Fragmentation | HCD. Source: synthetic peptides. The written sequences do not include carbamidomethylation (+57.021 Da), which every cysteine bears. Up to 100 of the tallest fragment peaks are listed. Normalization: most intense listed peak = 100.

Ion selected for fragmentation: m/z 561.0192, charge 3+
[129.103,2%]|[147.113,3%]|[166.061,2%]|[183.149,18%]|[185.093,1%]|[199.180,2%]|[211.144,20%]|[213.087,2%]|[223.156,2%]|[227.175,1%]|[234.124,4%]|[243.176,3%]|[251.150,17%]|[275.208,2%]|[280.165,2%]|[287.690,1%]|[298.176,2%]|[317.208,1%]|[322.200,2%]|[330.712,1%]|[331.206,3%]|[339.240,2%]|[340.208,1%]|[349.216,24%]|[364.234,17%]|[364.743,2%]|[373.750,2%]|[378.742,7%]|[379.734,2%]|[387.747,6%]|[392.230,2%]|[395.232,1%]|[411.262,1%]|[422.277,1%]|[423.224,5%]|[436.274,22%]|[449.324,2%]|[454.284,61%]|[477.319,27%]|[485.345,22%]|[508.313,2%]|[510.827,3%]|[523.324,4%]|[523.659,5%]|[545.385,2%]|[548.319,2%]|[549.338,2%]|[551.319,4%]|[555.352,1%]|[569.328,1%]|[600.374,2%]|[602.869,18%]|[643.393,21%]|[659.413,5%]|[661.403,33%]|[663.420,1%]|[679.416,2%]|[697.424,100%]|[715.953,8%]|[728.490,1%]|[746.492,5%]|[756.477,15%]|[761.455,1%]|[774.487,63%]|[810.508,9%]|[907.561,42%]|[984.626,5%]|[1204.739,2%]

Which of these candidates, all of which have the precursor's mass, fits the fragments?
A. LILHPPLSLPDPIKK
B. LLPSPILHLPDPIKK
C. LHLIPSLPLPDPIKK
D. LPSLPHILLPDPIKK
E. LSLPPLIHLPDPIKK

Result: C, LHLIPSLPLPDPIKK.

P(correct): 0.99
Explained peaks: y1-H2O (129.103), y1 (147.113), internal IP-CO (183.149), internal PS (185.093), internal LI-CO (199.180), internal IP (211.144), internal PD (213.087), a2 (223.156), internal LI (227.175), y4^2 (243.176), b2 (251.150), y2 (275.208), internal IPS-H2O (280.165), b5^2 (287.690), internal IPS (298.176), b6-H2O^2 (322.200), b6^2 (331.206), internal PIK (339.240), y6-H2O^2 (340.208), y6^2 (349.216), b3 (364.234), b7-H2O^2 (378.742), b7^2 (387.747), internal PSLP (395.232), internal LIPS (411.262), internal PLPD (423.224), b8^2 (436.274), a4 (449.324), y8^2 (454.284), b4 (477.319), y4 (485.345), internal PSLPL (508.313), y9^2 (510.827), y14^3 (523.324), y14^3 isotope (523.659), internal PDPIK (551.319), y5 (600.374), y11^2 (602.869), b6-H2O (643.393), y12^2 (659.413), b6 (661.403), y6-H2O (679.416), y6 (697.424), y13^2 (715.953), a7 (746.492), b7-H2O (756.477), b7 (774.487), y7 (810.508), y8 (907.561), b9 (984.626), y11 (1204.739)